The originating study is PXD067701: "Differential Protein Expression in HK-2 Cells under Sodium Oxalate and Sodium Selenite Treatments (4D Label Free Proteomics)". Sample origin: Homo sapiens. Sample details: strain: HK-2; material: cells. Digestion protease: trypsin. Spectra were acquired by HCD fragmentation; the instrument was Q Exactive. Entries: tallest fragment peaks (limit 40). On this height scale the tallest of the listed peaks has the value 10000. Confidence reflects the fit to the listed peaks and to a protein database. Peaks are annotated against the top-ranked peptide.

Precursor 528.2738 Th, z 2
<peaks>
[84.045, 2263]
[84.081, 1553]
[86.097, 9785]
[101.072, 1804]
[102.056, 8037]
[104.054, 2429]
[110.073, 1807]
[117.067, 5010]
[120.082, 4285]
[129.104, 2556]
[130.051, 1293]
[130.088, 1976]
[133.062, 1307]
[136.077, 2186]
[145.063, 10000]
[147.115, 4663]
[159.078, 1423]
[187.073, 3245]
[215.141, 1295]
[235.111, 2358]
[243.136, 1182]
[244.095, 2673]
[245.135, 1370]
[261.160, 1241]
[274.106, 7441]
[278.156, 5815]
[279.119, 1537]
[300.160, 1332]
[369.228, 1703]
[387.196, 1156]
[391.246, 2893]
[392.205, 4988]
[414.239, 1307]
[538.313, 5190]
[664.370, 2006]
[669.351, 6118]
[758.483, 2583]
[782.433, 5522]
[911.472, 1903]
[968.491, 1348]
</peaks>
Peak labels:
147.115: y1+ +K
278.156: y2+ +M
391.246: y3+ +L
538.313: y4+ +F
669.351: y5+ +M
782.433: y6+ +L
911.472: y7+ +E
968.491: y8+ +G
145.063: b2+ +SG
274.106: b3+ +E
387.196: b4+ +L
129.104: y1-H2O+
130.088: y1-NH3+
117.067: a2+
159.078: int. GE-CO
187.073: int. GE
215.141: int. EL-CO
243.136: int. EL
245.135: int. LM
261.160: int. FL
279.119: int. MF
300.160: int. GEL
392.205: int. LMF
84.045: Imm-E-H2O
84.081: Imm-K-NH3
86.097: Imm-L/I
102.056: Imm-E
104.054: Imm-M
120.082: Imm-F
First choice: SGELMFLMK
Probability correct: 99%
PTMs: none | Elemental formula: C47H78N10O13S2 | Calculated monoisotopic mass: 1054.5191 Da | Error: +13.2 ppm | Cleavages seen: 8 of 8 | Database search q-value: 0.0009 | Neutral mass: 1054.533 Da | Termini: one end was not made by the enzyme | Order taken from the database: none